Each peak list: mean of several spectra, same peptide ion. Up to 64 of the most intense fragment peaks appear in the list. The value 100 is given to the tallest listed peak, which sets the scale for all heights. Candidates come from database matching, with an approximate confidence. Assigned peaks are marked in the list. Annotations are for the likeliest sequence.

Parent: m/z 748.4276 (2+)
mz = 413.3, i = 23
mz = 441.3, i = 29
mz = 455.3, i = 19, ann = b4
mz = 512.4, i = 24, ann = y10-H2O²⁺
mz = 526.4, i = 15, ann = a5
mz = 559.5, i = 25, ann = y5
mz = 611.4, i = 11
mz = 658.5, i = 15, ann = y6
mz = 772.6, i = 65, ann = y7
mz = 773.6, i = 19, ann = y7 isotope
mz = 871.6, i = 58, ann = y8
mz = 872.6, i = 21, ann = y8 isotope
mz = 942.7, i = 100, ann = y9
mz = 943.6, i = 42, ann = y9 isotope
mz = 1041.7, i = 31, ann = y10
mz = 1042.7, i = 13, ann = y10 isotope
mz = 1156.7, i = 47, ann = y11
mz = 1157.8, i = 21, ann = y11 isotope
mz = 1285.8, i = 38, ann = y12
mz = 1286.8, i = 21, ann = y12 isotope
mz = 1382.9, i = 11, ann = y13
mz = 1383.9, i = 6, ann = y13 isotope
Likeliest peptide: IPEDVAVNVALSLR
Confidence: 99%
Also possible: none close
Modifications: none; Formula: C66H114N18O21; Intensity explained: 90%; Bonds covered: 9 of 13; Order not fixed by the main ion series: A10-R14

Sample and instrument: Species of origin: Zea mays. The method of fragmentation was HCD. Fragments were measured at unit resolution, so match them within 0.5 m/z.